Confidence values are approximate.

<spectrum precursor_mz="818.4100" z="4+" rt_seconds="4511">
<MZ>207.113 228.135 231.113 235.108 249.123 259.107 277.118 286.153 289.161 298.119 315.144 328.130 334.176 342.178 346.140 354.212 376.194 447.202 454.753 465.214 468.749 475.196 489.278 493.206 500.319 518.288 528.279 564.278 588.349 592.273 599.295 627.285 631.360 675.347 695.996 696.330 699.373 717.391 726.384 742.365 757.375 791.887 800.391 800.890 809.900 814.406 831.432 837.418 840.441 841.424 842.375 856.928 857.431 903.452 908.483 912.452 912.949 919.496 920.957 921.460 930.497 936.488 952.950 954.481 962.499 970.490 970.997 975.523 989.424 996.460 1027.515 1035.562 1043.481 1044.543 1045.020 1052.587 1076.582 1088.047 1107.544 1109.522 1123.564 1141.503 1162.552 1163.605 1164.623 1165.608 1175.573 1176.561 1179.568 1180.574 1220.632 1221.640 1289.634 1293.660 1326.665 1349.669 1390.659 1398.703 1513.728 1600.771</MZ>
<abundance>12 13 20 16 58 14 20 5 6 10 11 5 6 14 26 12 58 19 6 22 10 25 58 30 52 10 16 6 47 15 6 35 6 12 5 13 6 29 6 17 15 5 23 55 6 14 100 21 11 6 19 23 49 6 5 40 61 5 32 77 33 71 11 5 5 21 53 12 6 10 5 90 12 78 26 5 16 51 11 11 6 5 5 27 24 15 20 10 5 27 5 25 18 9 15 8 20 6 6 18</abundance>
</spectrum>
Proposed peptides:
* [Acetyl]-ILYC[Carbamidomethyl]TKEFSFVQLSDAYSTGSSLMPQKK - probable, 90%
Formula: C147H228N34O46S2
Calculated monoisotopic mass: 3269.5988 Da
Mass error: +3.7 ppm
Bonds covered: 12 of 27
Source protein: Argininosuccinate lyase (ASL, P04424)
Neutral mass: 3269.611 Da
Fragment annotation:
500.32	y4
592.27	b4
631.36	y5
791.89	y15-17(2+)
800.39	y15(2+)
856.93	y16(2+)
912.45	y17-17(2+)
912.95	y17-17(2+) M+1
920.96	y17(2+)
970.49	y18(2+)
975.52	y9
1076.58	y10
1163.61	y11
1289.63	y23(2+)
1326.67	y12
Further peaks fit a co-eluting peptide: LNDHFPLVVWQTGSGTQTNMNVNEVISNR, 4+, precursor 818.40. Ions: b2 228.14, y2 289.16, y3 376.19, y4 489.28, y5 588.35, b5 627.29, y6 717.39, y7 831.43, b7 837.42, y8 930.50, b8 936.49, b9 1035.56, y9 1044.54, y10 1175.57, b10 1221.64

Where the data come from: Species: Homo sapiens. Recorded for this sample: material: exosomes (extracellular vesicles) from AML blasts; clinical group: acute myeloid leukemia; method: LC-MS/MS, Q Exactive. Fragmentation: HCD.